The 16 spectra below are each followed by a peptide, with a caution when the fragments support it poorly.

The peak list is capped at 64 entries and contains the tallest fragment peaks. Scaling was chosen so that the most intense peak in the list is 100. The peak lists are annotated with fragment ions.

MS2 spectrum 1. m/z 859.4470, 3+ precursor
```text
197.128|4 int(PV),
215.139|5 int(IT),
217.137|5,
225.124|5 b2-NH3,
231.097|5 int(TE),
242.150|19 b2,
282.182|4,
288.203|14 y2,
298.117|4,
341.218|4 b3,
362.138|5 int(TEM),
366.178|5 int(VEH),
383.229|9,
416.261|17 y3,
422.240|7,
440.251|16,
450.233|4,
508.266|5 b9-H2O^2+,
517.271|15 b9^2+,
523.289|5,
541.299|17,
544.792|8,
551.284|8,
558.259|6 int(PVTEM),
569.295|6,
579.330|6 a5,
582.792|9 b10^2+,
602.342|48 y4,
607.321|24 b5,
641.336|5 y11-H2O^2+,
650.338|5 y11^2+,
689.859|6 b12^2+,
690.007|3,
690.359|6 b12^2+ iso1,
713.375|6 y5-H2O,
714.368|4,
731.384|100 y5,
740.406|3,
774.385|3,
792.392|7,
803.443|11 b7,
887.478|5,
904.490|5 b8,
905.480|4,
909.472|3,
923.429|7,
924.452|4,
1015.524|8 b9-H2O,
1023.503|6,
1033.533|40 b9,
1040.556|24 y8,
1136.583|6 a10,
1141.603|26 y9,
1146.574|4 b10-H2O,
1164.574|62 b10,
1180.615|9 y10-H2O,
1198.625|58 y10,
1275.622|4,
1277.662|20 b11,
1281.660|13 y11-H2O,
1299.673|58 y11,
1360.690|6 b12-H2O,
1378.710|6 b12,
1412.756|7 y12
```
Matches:
#1 LQVEHPVTEMITGTD[Dehydrated]LVEWQLR: probable
Matched intensity: 82%
Protein match: Methylcrotonoyl-CoA carboxylase subunit alpha, mitochondrial (MCCC1, Q96RQ3)
Position in protein: 340-361
Organism: Homo sapiens
Observed mass: 2575.319 Da

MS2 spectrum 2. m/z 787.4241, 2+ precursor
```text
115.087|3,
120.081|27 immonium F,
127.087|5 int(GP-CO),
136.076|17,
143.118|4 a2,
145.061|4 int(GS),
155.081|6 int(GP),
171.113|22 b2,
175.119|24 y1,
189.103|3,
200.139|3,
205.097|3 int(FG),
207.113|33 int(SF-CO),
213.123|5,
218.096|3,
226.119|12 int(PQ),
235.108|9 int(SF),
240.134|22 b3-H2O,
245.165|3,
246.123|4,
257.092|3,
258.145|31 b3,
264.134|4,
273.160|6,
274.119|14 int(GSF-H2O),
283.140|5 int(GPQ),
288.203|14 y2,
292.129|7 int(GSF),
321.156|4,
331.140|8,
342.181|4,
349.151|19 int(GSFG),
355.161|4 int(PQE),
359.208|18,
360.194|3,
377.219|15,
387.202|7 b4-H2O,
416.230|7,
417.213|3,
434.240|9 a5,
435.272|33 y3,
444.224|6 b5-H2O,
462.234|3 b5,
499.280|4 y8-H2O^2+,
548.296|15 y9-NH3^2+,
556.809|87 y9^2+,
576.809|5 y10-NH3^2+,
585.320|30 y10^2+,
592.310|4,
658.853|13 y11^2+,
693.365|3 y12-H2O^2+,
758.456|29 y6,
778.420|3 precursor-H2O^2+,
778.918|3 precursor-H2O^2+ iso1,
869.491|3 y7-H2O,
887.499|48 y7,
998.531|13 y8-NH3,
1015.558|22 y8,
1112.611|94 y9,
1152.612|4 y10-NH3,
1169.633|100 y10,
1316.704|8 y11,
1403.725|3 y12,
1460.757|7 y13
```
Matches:
#1 IGSFGPQED[Dehydrated]LLFLR: probable
Matched intensity: 87%
Protein match: Acetyl-CoA carboxylase 1 (ACACA, Q13085)
Position in protein: 1688-1701
Organism: Homo sapiens
Observed mass: 1572.834 Da

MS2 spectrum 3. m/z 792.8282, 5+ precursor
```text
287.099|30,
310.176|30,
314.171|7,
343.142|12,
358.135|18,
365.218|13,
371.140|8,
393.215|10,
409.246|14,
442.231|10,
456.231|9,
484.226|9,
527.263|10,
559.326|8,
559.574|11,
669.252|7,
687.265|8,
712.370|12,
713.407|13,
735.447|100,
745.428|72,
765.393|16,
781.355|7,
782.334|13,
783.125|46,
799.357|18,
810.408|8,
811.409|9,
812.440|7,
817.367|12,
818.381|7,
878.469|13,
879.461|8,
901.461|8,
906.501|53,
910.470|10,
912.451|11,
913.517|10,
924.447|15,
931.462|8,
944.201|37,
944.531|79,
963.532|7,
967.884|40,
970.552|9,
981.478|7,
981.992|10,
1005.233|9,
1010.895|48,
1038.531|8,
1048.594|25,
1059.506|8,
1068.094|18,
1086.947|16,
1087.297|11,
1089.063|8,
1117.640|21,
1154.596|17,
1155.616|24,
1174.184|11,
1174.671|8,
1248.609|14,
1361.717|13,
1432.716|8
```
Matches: none found
Observed mass: 3959.105 Da

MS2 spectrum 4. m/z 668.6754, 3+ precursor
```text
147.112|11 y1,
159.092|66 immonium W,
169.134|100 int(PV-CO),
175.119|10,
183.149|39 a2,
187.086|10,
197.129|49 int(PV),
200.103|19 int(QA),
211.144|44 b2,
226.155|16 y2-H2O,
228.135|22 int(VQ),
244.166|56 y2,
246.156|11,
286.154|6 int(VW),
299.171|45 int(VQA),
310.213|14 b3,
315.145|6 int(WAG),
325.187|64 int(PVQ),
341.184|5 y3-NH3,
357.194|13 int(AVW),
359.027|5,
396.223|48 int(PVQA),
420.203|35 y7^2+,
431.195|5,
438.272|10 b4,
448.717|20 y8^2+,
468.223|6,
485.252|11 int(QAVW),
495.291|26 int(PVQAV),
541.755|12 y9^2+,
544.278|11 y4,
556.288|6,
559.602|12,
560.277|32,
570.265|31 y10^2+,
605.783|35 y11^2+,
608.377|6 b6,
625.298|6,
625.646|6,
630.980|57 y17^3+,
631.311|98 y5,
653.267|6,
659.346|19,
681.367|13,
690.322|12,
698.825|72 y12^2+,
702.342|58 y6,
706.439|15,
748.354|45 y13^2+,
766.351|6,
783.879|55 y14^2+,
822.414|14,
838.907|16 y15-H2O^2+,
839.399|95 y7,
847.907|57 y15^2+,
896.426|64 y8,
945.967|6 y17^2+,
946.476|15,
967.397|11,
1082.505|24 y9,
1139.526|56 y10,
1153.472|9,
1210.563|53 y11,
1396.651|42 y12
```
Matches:
#1 IPVQAVWAGWGHASE[Carbamidomethyl]NPK: favoured
Observed mass: 2003.004 Da

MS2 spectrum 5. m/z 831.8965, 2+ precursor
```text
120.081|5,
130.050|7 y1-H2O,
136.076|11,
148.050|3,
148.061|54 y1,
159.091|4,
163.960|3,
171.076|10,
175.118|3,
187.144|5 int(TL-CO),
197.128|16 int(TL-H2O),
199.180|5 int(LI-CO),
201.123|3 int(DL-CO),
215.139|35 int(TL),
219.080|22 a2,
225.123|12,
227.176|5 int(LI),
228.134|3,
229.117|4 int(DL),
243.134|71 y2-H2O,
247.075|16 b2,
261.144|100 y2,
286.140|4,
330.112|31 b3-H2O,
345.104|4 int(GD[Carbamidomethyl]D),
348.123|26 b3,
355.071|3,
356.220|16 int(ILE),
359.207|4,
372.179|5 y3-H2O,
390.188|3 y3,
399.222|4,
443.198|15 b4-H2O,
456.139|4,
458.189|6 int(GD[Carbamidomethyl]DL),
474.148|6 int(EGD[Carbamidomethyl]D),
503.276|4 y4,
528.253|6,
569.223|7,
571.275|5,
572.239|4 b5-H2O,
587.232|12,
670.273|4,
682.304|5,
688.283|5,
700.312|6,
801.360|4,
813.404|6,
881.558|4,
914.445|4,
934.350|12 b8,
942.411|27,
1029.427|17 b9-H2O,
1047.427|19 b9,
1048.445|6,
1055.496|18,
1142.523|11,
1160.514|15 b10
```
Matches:
#1 DMTLEGD[Carbamidomethyl]DLILEIE: outside chance
#2 DMTLEGDD[Carbamidomethyl]LILEIE: outside chance
#3 DMTLE[Carbamidomethyl]GDDLILEIE: outside chance
Observed mass: 1661.778 Da

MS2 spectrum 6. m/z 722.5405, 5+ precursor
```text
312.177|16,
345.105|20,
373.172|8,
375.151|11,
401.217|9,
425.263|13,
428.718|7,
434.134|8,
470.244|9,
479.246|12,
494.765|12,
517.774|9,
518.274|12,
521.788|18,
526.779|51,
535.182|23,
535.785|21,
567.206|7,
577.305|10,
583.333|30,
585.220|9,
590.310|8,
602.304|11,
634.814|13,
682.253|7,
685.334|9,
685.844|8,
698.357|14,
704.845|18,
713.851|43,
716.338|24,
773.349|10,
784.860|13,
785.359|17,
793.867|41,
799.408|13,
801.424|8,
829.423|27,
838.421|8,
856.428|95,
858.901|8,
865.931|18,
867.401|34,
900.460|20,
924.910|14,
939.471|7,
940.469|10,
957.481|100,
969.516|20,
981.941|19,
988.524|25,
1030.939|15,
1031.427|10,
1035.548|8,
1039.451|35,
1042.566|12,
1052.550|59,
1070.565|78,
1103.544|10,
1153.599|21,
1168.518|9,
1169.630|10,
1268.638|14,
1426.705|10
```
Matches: no peptide assigned
Observed mass: 3607.666 Da

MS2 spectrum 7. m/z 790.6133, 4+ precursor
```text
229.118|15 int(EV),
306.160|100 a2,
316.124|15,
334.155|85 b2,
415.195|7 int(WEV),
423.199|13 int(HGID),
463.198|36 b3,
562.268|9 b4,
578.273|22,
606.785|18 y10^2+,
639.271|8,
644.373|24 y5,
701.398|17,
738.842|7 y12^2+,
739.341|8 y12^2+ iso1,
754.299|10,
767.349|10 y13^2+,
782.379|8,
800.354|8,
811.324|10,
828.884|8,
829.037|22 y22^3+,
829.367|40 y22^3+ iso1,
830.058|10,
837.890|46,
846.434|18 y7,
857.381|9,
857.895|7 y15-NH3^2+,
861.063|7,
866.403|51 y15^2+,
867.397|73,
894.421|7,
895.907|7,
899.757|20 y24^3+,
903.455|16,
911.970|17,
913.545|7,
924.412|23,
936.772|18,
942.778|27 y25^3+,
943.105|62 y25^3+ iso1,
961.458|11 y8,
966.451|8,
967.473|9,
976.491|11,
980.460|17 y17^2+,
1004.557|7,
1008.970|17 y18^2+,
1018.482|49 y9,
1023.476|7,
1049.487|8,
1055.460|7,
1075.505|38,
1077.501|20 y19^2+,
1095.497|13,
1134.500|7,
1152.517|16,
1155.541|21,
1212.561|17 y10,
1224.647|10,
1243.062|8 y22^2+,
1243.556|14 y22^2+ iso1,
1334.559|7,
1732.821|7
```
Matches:
#1 FWEVISDEHGIDPTGTYH[Carbamidomethyl]GDSDLQLDR: outside chance
#2 FWEVISDEHGIDPTGTYHGD[Carbamidomethyl]SDLQLDR: outside chance
#3 FWEVISDEHGIDPTGTYHGDSD[Carbamidomethyl]LQLDR: outside chance
#4 FWEVISDEHGIDPTGTYHGDSDLQLD[Carbamidomethyl]R: outside chance
Observed mass: 3158.424 Da

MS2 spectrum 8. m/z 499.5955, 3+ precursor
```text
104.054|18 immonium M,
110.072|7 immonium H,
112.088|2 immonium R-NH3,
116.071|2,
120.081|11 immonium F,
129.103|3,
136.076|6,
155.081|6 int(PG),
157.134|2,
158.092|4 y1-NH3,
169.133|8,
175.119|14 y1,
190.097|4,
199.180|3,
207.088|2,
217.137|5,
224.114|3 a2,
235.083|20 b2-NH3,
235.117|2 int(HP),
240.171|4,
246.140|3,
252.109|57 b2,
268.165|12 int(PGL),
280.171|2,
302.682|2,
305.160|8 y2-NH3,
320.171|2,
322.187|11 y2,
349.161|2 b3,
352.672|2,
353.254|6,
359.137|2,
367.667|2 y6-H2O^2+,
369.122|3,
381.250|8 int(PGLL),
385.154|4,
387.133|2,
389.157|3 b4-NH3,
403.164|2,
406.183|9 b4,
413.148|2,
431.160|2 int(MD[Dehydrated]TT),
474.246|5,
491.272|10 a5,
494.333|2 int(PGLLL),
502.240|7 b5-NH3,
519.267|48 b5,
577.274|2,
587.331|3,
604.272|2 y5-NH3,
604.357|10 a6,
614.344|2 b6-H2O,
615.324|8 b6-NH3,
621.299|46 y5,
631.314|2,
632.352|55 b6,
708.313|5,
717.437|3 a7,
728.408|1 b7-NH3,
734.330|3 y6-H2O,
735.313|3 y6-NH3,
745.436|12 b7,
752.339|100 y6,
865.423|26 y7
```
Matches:
#1 NHPGLLLMD[Dehydrated]TTFR: favoured
#2 NHPGLLLMDTT[Dehydrated]FR: outside chance
#3 NHPGLLLMDT[Dehydrated]TFR: outside chance
Protein match: Pyruvate carboxylase, mitochondrial (PC, P11498)
Position in protein: 559-571
Organism: Homo sapiens
Observed mass: 1495.765 Da

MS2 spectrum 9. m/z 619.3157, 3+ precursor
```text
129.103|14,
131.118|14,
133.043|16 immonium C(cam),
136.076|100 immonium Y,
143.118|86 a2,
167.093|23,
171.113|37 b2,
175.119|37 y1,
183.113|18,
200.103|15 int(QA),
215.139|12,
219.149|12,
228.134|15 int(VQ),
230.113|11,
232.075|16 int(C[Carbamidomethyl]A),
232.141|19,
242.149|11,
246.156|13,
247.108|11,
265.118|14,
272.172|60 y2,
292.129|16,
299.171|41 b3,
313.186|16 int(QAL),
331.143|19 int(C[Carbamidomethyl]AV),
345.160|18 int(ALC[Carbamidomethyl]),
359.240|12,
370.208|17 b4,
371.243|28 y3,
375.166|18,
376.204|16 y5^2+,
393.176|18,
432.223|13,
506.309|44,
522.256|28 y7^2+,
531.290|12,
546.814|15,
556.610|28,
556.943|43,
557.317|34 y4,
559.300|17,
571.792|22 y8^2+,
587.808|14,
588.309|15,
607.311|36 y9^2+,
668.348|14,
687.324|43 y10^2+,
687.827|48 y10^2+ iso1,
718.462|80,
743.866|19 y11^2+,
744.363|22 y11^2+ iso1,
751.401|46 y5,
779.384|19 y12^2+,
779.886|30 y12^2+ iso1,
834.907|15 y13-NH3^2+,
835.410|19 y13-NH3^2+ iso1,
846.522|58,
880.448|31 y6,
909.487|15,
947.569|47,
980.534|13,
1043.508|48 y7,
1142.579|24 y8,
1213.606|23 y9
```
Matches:
#1 AVQALC[Carbamidomethyl]AVYEH[Carbamidomethyl]WVPR: probable
Matched intensity: 61%
Protein match: UDP-glucose 6-dehydrogenase (UGDH, O60701)
Position in protein: 191-205
Organism: Homo sapiens
Observed mass: 1854.925 Da

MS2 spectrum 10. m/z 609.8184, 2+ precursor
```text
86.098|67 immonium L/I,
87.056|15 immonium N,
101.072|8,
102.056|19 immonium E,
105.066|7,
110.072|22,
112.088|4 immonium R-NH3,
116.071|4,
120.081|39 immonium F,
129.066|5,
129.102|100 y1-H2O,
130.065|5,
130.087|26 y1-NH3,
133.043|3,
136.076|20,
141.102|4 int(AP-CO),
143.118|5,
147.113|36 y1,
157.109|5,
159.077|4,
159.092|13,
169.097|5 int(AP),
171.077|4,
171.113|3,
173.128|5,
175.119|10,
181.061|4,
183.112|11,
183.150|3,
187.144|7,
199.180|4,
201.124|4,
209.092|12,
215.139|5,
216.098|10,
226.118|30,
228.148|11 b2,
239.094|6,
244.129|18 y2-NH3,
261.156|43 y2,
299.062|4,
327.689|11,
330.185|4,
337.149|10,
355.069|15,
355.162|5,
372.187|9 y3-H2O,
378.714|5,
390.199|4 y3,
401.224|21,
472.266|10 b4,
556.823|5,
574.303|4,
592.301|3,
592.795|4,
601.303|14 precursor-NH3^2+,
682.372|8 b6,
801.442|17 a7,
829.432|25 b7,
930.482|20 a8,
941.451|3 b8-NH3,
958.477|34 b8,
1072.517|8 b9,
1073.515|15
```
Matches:
#1 RAPFD[Dehydrated]LFENK: probable
Matched intensity: 62%
Observed mass: 1217.622 Da

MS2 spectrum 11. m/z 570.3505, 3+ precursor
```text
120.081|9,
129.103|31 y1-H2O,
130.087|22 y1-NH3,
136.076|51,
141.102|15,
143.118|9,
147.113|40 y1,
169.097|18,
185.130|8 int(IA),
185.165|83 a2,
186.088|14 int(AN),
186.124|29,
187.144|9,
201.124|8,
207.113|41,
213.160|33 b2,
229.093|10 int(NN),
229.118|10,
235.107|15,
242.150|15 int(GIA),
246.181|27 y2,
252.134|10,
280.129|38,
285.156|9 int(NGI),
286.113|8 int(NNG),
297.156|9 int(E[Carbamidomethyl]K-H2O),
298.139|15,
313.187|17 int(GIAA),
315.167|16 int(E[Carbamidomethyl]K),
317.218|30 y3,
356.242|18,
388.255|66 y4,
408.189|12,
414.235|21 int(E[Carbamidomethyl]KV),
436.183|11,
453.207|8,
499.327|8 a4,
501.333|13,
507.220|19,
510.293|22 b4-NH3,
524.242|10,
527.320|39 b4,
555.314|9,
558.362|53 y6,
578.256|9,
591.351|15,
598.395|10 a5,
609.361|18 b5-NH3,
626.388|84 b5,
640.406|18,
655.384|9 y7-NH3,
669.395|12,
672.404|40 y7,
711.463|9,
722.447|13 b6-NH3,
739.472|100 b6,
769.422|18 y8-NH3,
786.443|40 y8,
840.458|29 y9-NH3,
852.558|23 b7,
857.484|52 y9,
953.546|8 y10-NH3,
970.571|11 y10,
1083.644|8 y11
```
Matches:
#1 VIE[Carbamidomethyl]KVLIANNGIAAVK: outside chance
#2 VIEK[Carbamidomethyl]VLIANNGIAAVK: outside chance
#3 [Carbamidomethyl]-VIEKVLIANNGIAAVK: outside chance
Observed mass: 1708.030 Da

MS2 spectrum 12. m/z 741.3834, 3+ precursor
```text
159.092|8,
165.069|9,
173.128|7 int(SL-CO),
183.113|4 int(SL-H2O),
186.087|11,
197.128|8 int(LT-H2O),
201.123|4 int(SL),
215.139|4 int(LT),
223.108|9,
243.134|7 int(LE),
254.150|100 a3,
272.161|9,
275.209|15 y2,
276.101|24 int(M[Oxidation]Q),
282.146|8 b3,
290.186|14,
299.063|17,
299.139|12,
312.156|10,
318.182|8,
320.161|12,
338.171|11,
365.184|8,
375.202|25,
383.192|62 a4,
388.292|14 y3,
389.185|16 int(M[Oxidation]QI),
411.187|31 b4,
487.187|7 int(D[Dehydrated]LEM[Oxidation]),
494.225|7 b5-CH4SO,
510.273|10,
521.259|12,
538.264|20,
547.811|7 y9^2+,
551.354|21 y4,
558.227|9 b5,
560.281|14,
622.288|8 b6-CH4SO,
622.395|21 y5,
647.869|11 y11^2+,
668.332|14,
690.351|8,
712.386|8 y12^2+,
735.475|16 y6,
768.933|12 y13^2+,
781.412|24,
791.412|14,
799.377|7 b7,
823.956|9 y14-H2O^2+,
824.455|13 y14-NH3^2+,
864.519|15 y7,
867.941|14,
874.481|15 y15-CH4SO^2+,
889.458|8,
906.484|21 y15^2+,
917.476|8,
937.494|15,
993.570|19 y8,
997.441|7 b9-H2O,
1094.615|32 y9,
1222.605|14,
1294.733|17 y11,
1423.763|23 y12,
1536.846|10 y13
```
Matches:
#1 AD[Dehydrated]LEM[Oxidation]QIESLTEELAYLKK: probable
Matched intensity: 65%
Protein match: Keratin, type I cytoskeletal 10 (KRT10, P13645)
Position in protein: 267-285
Organism: Homo sapiens
Observed mass: 2221.128 Da

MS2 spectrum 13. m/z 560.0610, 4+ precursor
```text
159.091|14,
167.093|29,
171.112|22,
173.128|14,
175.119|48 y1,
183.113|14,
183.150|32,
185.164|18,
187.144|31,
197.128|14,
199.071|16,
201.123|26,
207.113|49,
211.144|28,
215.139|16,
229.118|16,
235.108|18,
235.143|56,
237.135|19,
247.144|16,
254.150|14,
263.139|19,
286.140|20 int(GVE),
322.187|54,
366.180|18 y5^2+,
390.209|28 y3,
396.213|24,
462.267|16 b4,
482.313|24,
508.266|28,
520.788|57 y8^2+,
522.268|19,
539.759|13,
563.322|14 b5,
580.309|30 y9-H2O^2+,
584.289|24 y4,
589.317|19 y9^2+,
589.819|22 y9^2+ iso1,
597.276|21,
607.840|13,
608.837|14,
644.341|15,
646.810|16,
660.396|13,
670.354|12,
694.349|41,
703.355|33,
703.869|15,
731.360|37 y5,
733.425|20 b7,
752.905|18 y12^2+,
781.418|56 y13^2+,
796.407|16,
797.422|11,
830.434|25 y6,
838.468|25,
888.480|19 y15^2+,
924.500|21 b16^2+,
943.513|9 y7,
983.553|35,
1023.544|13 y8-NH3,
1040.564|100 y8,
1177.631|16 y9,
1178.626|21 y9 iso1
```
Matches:
#1 KYVATLGVEVHPLVFH[Carbamidomethyl]TNR: probable
Matched intensity: 41%
Protein match: GTP-binding nuclear protein Ran (RAN, P62826)
Position in protein: 38-56
Organism: Homo sapiens
Observed mass: 2236.215 Da

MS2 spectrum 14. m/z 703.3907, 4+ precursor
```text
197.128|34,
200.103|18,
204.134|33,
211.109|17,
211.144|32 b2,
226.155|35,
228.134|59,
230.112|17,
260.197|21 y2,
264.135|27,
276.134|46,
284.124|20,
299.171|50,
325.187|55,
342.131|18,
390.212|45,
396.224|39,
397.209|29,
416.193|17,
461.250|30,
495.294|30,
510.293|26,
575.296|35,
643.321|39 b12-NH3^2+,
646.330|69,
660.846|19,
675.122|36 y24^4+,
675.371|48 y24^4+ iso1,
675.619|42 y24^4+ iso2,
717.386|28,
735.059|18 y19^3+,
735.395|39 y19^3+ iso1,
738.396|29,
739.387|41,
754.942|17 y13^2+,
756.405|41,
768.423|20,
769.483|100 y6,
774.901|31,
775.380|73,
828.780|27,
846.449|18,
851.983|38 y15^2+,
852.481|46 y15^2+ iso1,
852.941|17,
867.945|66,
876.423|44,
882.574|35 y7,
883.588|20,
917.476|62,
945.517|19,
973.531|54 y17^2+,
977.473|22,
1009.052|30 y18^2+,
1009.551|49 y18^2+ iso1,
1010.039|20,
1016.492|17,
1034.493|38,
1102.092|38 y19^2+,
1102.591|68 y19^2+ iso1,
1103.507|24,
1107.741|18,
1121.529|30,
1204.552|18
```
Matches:
#1 IPVQAVWAGWGHASENPKLPE[Carbamidomethyl]LLLK: outside chance
Observed mass: 2809.534 Da

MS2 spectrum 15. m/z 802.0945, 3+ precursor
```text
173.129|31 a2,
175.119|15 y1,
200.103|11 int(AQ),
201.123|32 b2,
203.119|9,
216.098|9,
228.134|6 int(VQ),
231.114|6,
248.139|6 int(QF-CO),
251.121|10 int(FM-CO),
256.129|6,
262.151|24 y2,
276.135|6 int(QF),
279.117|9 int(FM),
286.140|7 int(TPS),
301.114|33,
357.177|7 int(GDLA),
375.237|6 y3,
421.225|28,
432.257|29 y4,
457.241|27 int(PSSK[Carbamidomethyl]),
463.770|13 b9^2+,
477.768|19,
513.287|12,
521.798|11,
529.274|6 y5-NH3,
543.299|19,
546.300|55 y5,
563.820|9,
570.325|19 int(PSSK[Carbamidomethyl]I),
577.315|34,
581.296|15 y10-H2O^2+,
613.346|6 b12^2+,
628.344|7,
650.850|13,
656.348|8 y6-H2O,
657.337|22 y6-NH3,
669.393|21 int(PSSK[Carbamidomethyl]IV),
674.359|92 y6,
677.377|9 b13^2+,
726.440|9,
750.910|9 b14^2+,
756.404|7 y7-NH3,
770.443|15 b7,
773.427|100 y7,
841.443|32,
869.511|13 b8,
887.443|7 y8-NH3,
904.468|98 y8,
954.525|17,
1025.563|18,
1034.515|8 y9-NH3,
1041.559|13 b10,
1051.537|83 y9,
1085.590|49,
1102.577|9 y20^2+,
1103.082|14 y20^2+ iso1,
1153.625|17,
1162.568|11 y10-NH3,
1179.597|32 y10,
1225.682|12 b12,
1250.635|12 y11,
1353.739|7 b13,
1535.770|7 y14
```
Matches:
#1 VTPSSK[Carbamidomethyl]IVGDLAQFMVQNGLSR: favoured
Observed mass: 2403.262 Da

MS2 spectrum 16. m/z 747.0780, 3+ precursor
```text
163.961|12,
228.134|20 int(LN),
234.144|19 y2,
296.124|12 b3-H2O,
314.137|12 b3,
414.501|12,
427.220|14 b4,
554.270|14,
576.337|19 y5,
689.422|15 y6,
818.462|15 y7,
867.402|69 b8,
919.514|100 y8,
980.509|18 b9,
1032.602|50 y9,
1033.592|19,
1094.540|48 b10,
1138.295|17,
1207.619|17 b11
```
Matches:
#1 DPTLTD[Dehydrated]ELLNILTELTQLSK: favoured
#2 DPTLTDE[Dehydrated]LLNILTELTQLSK: outside chance
#3 DPTLT[Dehydrated]DELLNILTELTQLSK: outside chance
Protein match: Acetyl-CoA carboxylase 1 (ACACA, Q13085)
Position in protein: 1052-1071
Organism: Homo sapiens
Observed mass: 2238.212 Da

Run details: Source species: Homo sapiens. Conditions of this sample: strain: HepG2; material: cells; genotype: overexpression of Flag/SBP-tagged PHF2; extract: streptavidin affinity pull-down; treatment: bait: Flag/SBP-PHF2. Digest: trypsin. The measurements used Q Exactive as the mass spectrometer and HCD for fragmentation.